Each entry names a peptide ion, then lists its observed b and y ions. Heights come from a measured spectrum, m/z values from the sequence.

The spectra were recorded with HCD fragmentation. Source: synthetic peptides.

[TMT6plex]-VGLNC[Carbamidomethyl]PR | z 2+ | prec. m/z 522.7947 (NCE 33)
  175.119,42 = y1
  272.172,28 = y2
  329.239,74 = b1
  386.260,25 = b2
  432.202,7 = y3
  499.344,31 = b3
  546.245,14 = y4
  613.387,67 = b4
  659.329,8 = y5
  716.351,100 = y6
  773.418,88 = b5

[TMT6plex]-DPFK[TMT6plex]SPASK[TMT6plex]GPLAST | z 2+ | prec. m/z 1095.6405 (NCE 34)
  345.197,54 = b1
  442.250,3 = b2
  488.271,2 = y5
  545.293,2 = y6
  589.318,4 = b3
  801.485,4 = y12^2+
  823.498,17 = b9^2+
  852.008,15 = b10^2+
  875.019,2 = y13^2+
  900.535,5 = b11^2+
  902.551,6 = y7
  923.546,100 = y14^2+
  946.576,12 = b4
  957.077,16 = b12^2+
  989.583,8 = y8
  992.595,19 = b13^2+
  1033.608,10 = b5
  1036.111,9 = b14^2+
  1060.620,1 = y9
  1157.673,17 = y10
  1201.698,5 = b7
  1244.705,11 = y11
  1288.730,2 = b8
  1846.084,5 = y14

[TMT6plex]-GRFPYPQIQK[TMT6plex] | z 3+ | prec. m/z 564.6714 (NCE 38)
  222.150,41 = b2^2+
  252.671,5 = y2^2+
  295.684,11 = b3^2+
  309.213,2 = y3^2+
  344.211,11 = b4^2+
  376.276,72 = y1
  421.768,35 = y5^2+
  425.742,39 = b5^2+
  443.293,12 = b2
  474.269,24 = b6^2+
  504.334,100 = y2
  538.298,73 = b7^2+
  551.827,1 = y7^2+
  590.361,7 = b3
  594.840,17 = b8^2+
  617.418,72 = y3
  625.361,2 = y8^2+
  658.869,20 = b9^2+
  687.414,5 = b4
  703.411,1 = y9^2+
  745.477,19 = y4
  842.530,54 = y5
  850.477,17 = b5
  947.530,2 = b6
  1005.593,5 = y6
  1075.589,8 = b7
  1102.646,7 = y7
  1188.673,4 = b8
  1249.714,2 = y8
  1316.731,2 = b9

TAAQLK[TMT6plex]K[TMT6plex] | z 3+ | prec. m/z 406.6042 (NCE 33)
  173.092,27 = b2
  244.129,3 = b3
  367.270,38 = y2^2+
  376.276,15 = y1
  423.812,65 = y3^2+
  487.842,44 = y4^2+
  523.360,100 = y5^2+
  558.879,18 = y6^2+

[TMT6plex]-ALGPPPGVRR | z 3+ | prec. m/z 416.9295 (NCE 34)
  175.119,12 = y1
  292.685,2 = y5^2+
  301.207,5 = b1
  331.220,1 = y2
  341.211,5 = y6^2+
  389.738,5 = y7^2+
  414.291,5 = b2
  418.248,5 = y8^2+
  471.313,100 = b3
  474.791,5 = y9^2+
  487.310,5 = y4
  537.835,4 = b9^2+
  584.363,22 = y5
  681.415,8 = y6